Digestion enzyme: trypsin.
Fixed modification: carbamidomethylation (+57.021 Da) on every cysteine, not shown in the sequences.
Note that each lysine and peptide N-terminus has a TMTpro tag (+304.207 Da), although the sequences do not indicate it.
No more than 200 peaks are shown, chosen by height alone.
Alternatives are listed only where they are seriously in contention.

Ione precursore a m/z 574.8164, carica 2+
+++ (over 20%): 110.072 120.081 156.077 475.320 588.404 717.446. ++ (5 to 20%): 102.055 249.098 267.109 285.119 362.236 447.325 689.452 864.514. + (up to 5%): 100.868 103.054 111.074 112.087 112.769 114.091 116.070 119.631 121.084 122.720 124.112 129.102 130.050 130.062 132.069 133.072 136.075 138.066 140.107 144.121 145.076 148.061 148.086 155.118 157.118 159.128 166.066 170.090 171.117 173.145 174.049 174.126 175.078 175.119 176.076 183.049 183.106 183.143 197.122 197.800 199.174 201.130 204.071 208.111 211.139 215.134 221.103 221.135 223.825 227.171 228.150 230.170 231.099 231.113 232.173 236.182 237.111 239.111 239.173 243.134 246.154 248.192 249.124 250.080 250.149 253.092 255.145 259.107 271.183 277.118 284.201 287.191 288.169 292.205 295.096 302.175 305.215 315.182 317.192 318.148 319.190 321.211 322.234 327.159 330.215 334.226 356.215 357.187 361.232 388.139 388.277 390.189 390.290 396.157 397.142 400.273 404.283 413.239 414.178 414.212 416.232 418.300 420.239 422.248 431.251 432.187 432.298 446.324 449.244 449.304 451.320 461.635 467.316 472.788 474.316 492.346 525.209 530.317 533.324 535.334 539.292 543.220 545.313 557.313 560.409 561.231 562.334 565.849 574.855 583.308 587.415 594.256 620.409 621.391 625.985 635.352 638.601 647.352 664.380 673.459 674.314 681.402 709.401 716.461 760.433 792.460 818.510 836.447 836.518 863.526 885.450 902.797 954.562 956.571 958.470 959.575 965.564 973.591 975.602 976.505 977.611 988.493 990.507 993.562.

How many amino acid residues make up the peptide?
Residue count: 7.

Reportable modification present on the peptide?
None to report.

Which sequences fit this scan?
GLLEFEH (prob. 99%)

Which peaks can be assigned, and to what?
102.055 E immonium, 110.072 H immonium, 111.074 H immonium isotope, 120.081 F immonium, 121.084 F immonium isotope, 138.066 y1-18, 156.077 y1, 243.134 LE internal, 249.124 EF-28 internal, 259.107 EF-18 internal, 267.109 y2-18, 277.118 EF internal, 285.119 y2, 305.215 cleaved tag, 362.236 b1, 414.178 y3-18, 432.187 y3, 447.325 a2, 475.320 b2, 543.220 y4-18, 560.409 a3, 561.231 y4, 588.404 b3, 674.314 y5, 689.452 a4, 717.446 b4, 836.518 a5, 864.514 b5, 965.564 a6, 993.562 b6

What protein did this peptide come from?
Neutral alpha-glucosidase AB (GANAB, Q14697), residues 174 to 180.

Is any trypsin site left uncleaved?
No.

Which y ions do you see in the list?
y1, y2, y3, y4 and y5.

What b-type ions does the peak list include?
b1, b2, b3, b4, b5 and b6.